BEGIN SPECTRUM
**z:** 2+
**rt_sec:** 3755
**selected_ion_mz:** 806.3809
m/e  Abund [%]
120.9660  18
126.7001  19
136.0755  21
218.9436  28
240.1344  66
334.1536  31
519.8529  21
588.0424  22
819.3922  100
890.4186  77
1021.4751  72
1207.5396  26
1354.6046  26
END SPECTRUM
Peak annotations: 240.1344 (b3-18); 334.1536 (internal FW); 819.3922 (y7); 890.4186 (b8); 1021.4751 (y9); 1207.5396 (y10); 1354.6046 (y11)
Suggested sequence: GTVFWMAPEMVDTK 90%
PTMs: none; Molecular formula: C73H110N16O21S2; Theoretical neutral mass: 1610.7473 Da; Precursor mass error: -0.0 ppm; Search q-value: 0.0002; Source protein: Serine/threonine-protein kinase BCK1/SLK1/SSP31 (BCK1, Q01389); Order not fixed by the main ion series: G1-V3, M6-A7, E9-K14

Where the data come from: Source species: Saccharomyces cerevisiae. IgG affinity purification of protein A-tagged NAT subunits with ribosomes; overnight trypsin digestion; nanoLC C18 50 cm column, 98 min gradient; Q Exactive Plus, positive mode, Top20 data-dependent HCD. Recorded for this sample: strain: BY4741; material: cells; genotype: ARD1-protein A tagged; treatment: bait Ard1p (NatA); extract: IgG affinity purification of translating ribosomes (sel-TRAP). Protease for the digest: trypsin. Fragmentation | HCD.